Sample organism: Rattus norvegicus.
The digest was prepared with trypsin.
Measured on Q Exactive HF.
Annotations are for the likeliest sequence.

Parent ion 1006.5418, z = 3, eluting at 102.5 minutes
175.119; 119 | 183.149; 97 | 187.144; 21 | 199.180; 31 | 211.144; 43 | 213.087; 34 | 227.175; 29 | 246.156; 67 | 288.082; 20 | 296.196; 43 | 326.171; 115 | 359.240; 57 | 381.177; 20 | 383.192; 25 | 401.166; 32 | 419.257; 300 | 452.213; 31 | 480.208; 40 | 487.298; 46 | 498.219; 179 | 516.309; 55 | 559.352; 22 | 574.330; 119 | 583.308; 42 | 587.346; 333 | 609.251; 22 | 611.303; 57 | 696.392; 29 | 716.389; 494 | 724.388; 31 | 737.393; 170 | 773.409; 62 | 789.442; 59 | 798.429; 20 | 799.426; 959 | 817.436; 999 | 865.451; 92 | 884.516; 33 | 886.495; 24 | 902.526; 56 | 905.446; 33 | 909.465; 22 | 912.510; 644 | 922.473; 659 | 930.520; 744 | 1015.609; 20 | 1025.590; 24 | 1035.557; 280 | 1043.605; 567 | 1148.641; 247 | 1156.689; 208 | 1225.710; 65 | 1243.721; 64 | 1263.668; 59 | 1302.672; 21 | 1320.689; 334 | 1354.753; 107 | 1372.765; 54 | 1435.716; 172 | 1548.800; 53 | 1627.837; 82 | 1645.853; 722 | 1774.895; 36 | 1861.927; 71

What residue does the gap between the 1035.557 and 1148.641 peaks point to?
Taking the difference yields 113.084, in agreement with leucine or isoleucine (L/I), residue mass 113.084.

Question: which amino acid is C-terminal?
Arginine, R.

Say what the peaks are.
m/z 175.12: y1
m/z 246.16: y2
m/z 359.24: y3
m/z 487.30: y4
m/z 574.33: y5
m/z 737.39: y6
m/z 865.45: y7
m/z 922.47: y8
m/z 1035.56: y9
m/z 1148.64: y10
m/z 1263.67: y11
m/z 1320.69: y12
m/z 1435.72: y13
m/z 1548.80: y14
m/z 1645.85: y15
m/z 1774.90: y16
m/z 1861.93: y17
m/z 419.26: b1
m/z 516.31: b2
m/z 587.35: b3
m/z 716.39: b4
m/z 817.44: b5
m/z 930.52: b6
m/z 1043.61: b7
m/z 1156.69: b8
m/z 1243.72: b9
m/z 1372.77: b10
m/z 905.45: y8-NH3
m/z 1302.67: y12-H2O
m/z 1627.84: y15-H2O
m/z 799.43: b5-H2O
m/z 912.51: b6-H2O
m/z 1025.59: b7-H2O
m/z 1225.71: b9-H2O
m/z 1354.75: b10-H2O
m/z 559.35: a3
m/z 789.44: a5
m/z 902.53: a6
m/z 1015.61: a7
m/z 183.15: internal-PL-CO
m/z 199.18: internal-LL-CO
m/z 211.14: internal-PL
m/z 227.18: internal-LL
m/z 288.08: internal-DGD
m/z 326.17: internal-PLD
m/z 383.19: internal-PLDG
m/z 401.17: internal-LDGD
m/z 498.22: internal-PLDGD
m/z 611.30: internal-PLDGDL

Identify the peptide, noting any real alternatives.
[TMTpro]-NPAETLLLSEPLDGDLLGQYSQLAR (99%)

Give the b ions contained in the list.
b1, b2, b3, b4, b5, b6, b7, b8, b9 and b10.

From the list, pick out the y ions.
y1, y2, y3, y4, y5, y6, y7, y8, y9, y10, y11, y12, y13, y14, y15, y16 and y17.

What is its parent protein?
Deaminated glutathione amidase (Nit1, Q7TQ94), residues 95 to 119.

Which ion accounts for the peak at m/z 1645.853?
m/z 1645.853 is identified as y15, representing the last 15 residues (PLDGDLLGQYSQLAR), charge 1+.